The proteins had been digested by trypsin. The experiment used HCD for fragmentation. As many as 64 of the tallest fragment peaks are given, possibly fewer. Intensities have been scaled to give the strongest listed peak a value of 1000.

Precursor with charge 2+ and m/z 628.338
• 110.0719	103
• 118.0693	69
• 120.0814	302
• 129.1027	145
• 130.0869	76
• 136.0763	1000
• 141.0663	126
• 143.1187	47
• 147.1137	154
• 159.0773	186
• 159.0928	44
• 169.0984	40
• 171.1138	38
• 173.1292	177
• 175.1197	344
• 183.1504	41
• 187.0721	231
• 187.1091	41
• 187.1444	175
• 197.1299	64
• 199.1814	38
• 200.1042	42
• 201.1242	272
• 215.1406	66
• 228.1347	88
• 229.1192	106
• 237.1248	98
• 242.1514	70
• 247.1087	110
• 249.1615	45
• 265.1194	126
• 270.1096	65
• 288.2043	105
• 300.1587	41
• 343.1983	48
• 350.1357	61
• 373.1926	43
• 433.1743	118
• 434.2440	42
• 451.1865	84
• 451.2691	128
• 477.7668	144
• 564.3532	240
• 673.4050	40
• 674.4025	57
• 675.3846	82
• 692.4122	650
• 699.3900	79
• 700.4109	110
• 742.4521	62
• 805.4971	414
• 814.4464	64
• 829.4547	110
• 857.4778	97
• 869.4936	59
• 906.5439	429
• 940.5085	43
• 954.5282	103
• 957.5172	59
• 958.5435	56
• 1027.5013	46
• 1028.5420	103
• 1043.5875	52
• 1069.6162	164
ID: GEYTIQLYLR 70%; GEYTLQLYIR 30%
Mass alone cannot separate the I and L versions.
Neutral mass: 1254.661 Da
Interpreted peaks (first sequence): y1 (175.12) | y2 (288.20) | y3 (451.27) | y4 (564.35) | y5 (692.41) | y6 (805.50) | y7 (906.54) | y8 (1069.62) | b2 (187.07) | b3 (350.14) | b4 (451.19) | y3-NH3 (434.24) | y5-NH3 (675.38) | b4-H2O (433.17) | a2 (159.08) | internal TI-CO (187.14) | internal TI-H2O (197.13) | internal TI (215.14) | internal YT-CO (237.12) | internal IQ (242.15) | internal YT-H2O (247.11) | internal YT (265.12) | internal TIQ (343.20) | Y immonium (136.08)